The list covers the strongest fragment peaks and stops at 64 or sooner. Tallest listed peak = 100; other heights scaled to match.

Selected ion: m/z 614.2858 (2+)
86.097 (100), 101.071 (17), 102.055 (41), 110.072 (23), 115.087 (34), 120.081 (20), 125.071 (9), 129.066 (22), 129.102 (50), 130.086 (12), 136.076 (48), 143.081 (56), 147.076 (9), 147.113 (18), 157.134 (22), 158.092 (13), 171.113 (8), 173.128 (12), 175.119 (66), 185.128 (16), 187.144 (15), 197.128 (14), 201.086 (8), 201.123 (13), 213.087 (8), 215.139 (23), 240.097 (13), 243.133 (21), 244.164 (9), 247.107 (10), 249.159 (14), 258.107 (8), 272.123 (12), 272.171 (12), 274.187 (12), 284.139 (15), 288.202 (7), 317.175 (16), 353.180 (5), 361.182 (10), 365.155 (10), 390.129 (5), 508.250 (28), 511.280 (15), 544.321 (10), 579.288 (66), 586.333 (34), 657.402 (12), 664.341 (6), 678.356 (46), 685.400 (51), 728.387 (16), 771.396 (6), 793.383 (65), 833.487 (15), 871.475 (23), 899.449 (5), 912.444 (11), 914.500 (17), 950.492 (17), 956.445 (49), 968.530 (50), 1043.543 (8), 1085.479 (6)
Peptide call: AAEYDVAFGER
Assignment confidence: 0.99
Close rivals: nothing close
Mods: none; Theoretical neutral mass: 1226.5568 Da; Precursor mass error: +0.2 ppm; Matched intensity: 40%; Precursor neutral mass: 1226.557 Da
Fragment assignments:
E immonium 102.055
a2 115.087
F immonium 120.081
b2-H2O 125.071
Y immonium 136.076
b2 143.081
y1-NH3 158.092
y1 175.119
b3 272.123
y3 361.182
y4 508.250
y5 579.288
y6 678.356
y7 793.383
y8 956.445
y9 1085.479

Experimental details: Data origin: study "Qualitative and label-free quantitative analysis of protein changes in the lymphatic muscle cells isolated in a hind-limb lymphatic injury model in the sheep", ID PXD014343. Sample species: Ovis aries. Conditions of this sample: material: primary lymphatic muscle cells (cultured); medium: DMEM high glucose with 10% fetal bovine serum; pooling: cells pooled from three sheep by leg of origin. The protease used was trypsin. Run on Q Exactive.